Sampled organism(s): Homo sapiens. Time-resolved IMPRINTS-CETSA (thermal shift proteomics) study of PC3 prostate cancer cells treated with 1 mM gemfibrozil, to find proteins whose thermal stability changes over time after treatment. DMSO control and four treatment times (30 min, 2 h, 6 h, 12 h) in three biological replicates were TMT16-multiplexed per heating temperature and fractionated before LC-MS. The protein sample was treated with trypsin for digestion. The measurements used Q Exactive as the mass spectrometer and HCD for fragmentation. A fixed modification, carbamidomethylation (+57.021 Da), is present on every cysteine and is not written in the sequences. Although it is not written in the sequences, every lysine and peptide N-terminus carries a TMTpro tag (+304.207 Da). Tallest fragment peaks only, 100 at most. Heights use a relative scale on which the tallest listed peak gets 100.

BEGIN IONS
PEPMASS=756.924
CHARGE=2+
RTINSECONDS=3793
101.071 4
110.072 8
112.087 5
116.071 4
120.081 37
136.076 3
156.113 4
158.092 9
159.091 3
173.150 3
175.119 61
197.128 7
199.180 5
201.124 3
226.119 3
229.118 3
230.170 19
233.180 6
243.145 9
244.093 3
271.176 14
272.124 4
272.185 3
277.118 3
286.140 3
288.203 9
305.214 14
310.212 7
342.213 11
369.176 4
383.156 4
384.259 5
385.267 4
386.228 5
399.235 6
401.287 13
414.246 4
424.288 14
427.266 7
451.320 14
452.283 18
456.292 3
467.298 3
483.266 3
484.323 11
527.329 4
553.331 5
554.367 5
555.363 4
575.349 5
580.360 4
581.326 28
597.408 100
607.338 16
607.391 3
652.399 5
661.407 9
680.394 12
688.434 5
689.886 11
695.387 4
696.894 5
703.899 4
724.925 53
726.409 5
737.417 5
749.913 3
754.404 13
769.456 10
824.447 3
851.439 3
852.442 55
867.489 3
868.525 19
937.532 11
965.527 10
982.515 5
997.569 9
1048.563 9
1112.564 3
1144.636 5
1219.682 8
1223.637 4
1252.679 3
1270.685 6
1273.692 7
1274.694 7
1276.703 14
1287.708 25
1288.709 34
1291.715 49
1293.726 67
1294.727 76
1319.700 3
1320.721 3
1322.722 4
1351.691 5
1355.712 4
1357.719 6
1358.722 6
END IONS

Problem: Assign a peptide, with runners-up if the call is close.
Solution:
1. FEVGDIM[+15.9949]LIR | 0.99

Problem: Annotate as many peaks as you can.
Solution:
- 175.12: y(1)+
- 288.20: y(2)+
- 401.29: y(3)+
- 661.41: y(5)+
- 452.28: b(1)+
- 581.33: b(2)+
- 680.39: b(3)+
- 737.42: b(4)+
- 852.44: b(5)+
- 965.53: b(6)+
- 1112.56: b(7)+
- 158.09: y(1)-NH3+
- 271.18: y(2)-NH3+
- 384.26: y(3)-NH3+
- 484.32: y(4)-CH4SO+
- 597.41: y(5)-CH4SO+
- 769.46: y(7)-CH4SO+
- 868.53: y(8)-CH4SO+
- 997.57: y(9)-CH4SO+
- 1048.56: b(7)-CH4SO+
- 1320.72: b(9)-H2O+
- 424.29: a(1)+
- 553.33: a(2)+
- 652.40: a(3)+
- 824.45: a(5)+
- 937.53: a(6)+
- 724.93: precursor-CH4SO++
- 272.12: int. VGD
- 286.14: int. EVG
- 112.09: immonium R-NH3
- 120.08: immonium F
- 305.21: tag ion

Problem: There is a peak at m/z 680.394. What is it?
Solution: The identity of the m/z 680.394 peak is b(3)+: the first 3 residues (FEV), charge 1+.

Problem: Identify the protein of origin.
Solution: Purine nucleoside phosphorylase (PNP, P00491), residues 124 to 133.

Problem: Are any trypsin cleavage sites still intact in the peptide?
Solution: There are none.

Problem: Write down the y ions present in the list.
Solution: y1, y2, y3 and y5.